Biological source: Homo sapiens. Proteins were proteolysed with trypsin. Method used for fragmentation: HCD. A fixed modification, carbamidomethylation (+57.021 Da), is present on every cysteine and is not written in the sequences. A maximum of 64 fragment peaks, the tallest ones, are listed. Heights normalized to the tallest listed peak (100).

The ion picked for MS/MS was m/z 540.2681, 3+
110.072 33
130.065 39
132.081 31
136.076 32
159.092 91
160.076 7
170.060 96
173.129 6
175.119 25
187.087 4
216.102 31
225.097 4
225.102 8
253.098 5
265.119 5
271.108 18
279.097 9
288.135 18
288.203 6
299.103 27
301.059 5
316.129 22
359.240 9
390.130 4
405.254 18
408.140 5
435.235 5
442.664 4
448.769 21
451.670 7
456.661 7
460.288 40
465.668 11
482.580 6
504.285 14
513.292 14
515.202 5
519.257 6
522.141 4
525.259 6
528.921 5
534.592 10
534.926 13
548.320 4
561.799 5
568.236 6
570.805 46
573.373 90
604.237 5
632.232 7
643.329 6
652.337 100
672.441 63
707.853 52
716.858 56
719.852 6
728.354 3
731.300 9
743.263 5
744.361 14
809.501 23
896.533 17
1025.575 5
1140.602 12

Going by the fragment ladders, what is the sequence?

The precursor at m/z 540.2681, charge 3+, has a neutral mass of 1617.782 Da.

y ladder (C-terminus first), start = water + proton (19.018):
y1 175.119: +156.101 = R
y2 288.203: +113.084 = L/I
y3 359.240: +71.037 = A
y4 460.288: +101.048 = T
y5 573.373: +113.085 = L/I
y6 672.441: +99.068 = V
y7 809.501: +137.060 = H
y8 896.533: +87.032 = S
y9 1025.575: +129.042 = E
y10 1140.602: +115.027 = D
MH+ - last y ion: 478.19 = a gap, not read here

The steps fix (478.19 Da)DESHVLTALR, where a mass stands for residues that they leave open. Read L as L or I.

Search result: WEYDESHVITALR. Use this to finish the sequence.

WEY accounts for the 478.19 gap (calc. 478.185).
Its calculated mass is 1617.779 Da, and the precursor gives 1617.782.

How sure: near certain
Annotated peaks:
175.119,y1
288.203,y2
359.240,y3
460.288,y4
573.373,y5
672.441,y6
809.501,y7
405.254,y7^2+
896.533,y8
448.769,y8^2+
1025.575,y9
513.292,y9^2+
1140.602,y10
570.805,y10^2+
652.337,y11^2+
716.858,y12^2+
316.129,b2
504.285,y9-H2O^2+
561.799,y10-H2O^2+
643.329,y11-H2O^2+
707.853,y12-H2O^2+
288.135,a2
534.592,parent-NH3^3+
225.097,internal-SH
279.097,internal-YD
390.130,internal-EYD-H2O
408.140,internal-EYD
110.072,imm(H)
136.076,imm(Y)
159.092,imm(W)
534.926,parent-NH3^3+ 13C